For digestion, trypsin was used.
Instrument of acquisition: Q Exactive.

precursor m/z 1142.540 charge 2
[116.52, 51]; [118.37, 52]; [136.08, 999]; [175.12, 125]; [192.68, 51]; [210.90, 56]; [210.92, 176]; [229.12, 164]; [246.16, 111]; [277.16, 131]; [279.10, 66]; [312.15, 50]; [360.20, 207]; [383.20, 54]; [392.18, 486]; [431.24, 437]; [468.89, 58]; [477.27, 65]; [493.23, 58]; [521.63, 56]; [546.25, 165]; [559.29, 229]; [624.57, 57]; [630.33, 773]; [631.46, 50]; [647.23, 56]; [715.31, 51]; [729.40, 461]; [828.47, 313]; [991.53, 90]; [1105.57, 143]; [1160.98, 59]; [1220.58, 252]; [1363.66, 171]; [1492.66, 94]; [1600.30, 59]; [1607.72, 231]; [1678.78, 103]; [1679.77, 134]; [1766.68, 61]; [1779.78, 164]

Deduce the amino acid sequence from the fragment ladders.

For precursor m/z 1142.540 and charge 2+: neutral mass 2283.065 Da.

The y series is read from the C-terminus and starts from water plus a proton (19.018):
y1 175.12: +156.10 = R
y2 246.16: +71.04 = A
y3 360.20: +114.04 = N
y4 431.24: +71.04 = A
y5 559.29: +128.05 = Q
y6 630.33: +71.04 = A
y7 729.40: +99.07 = V
y8 828.47: +99.07 = V
y9 991.53: +163.06 = Y
y10 1105.57: +114.04 = N
y11 1220.58: +115.01 = D
y12 1363.66: +143.08 = E(+14.02)
y14 1607.72: +244.06 = a gap (could be D + E, in either order)
From the final y ion to the whole peptide (MH+): 676.35 = a gap, left open

Reading the b ions from the N-terminus, with a proton (1.007) as the start:
b2 229.12: +228.11 = a gap (could be D + L/I, or E + V, or M + P, in either order)
b3 392.18: +163.06 = Y

Between the cleavages of b 392.18 and y 1607.72, by the precursor mass: 285.18 = a gap, left open

Reading, N- to C-terminus: [228.11 Da]Y[285.18 Da][244.06 Da]E[+14.0157]DNYVVAQANAR (unresolved stretches are given as masses).

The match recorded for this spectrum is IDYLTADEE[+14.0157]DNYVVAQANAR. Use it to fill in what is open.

228.11: ID, 228.111 by calculation
285.18: LTA, 285.169 by calculation
244.06: DE, 244.070 by calculation
Total: 2283.066 Da calculated, 2283.065 Da from the precursor.

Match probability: 0.85
Assignments: immonium Y (136.08); y6 (630.33); b3 (392.18); y7 (729.40); y4 (431.24); y8 (828.47); y11 (1220.58); y14 (1607.72); y5 (559.29); y3 (360.20); y12 (1363.66); b2 (229.12); y16 (1779.78); y10 (1105.57); internal YL (277.16); y1 (175.12); y2 (246.16); y15 (1678.78); y9 (991.53); internal DY (279.10); internal DYLT (493.23)